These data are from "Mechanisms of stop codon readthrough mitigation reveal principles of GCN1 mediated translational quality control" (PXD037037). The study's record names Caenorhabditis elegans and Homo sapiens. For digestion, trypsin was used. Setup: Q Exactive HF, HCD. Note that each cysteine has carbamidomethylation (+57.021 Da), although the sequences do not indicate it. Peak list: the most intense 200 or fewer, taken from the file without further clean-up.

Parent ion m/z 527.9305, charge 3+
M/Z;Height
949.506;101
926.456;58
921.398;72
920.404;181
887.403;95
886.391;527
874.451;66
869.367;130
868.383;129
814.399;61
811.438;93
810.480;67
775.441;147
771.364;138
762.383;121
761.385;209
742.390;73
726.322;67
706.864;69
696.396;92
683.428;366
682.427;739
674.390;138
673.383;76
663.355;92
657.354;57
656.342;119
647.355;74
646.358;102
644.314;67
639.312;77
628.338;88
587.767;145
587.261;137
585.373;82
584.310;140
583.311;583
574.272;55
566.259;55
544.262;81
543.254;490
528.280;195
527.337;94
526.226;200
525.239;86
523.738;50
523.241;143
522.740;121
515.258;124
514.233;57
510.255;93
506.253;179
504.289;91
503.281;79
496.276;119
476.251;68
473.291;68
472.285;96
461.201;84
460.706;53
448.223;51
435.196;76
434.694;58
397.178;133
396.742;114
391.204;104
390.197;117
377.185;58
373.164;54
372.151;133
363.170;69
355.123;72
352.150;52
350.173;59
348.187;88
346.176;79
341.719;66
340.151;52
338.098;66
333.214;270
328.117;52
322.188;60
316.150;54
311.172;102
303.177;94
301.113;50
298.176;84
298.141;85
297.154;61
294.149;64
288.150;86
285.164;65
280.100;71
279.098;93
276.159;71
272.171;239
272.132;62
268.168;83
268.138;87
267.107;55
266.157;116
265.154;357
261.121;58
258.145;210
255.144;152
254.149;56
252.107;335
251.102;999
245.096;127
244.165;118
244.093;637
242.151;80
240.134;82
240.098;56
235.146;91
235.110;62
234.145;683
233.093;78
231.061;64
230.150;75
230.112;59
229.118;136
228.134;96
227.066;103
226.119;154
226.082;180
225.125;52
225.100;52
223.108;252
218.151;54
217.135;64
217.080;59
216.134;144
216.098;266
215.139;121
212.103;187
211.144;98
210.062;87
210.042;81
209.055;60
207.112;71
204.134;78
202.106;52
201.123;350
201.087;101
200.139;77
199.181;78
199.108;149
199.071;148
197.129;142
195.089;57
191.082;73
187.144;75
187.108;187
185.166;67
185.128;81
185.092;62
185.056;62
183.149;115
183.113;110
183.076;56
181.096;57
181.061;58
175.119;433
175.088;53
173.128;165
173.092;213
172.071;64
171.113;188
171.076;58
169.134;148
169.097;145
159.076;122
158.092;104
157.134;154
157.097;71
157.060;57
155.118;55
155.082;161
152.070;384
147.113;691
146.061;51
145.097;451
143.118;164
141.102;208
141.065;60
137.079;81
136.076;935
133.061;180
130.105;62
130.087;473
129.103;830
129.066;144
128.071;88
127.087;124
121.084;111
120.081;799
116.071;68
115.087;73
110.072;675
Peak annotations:
147.113,y1
234.145,y2
333.214,y3
496.276,y4
583.311,y5
696.396,y6
926.456,y8
390.197,y10+++
285.164,b2
543.254,b4
272.132,b4++
656.342,b5
771.364,b6
886.391,b7
129.103,y1-H2O
130.087,y1-NH3
216.134,y2-H2O
268.138,b2-NH3
525.239,b4-H2O
526.226,b4-NH3
639.312,b5-NH3
377.185,b6-H2O++
868.383,b7-H2O
869.367,b7-NH3
434.694,b7-H2O++
515.258,a4
628.338,a5
298.141,internal DIS-H2O
316.150,internal DIS
350.173,internal SYV
528.280,internal REEL
136.076,immonium Y
130.105,y1-H2O isotope
137.079,immonium Y isotope
235.146,y2 isotope
584.310,y5 isotope
887.403,b7 isotope
ID: QREELDDISYVSK
Probability: 99%
Molecular formula: C67H108N18O26 | Calculated monoisotopic mass: 1580.7682 Da | Error: +0.9 ppm | Explained intensity: 28% | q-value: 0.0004 | Protein match: Decapping nuclease (CELE_M01G12.9, O62317) | Species: Caenorhabditis elegans | Measured neutral mass: 1580.770 Da | Order not fixed by the main ion series: Q1-R2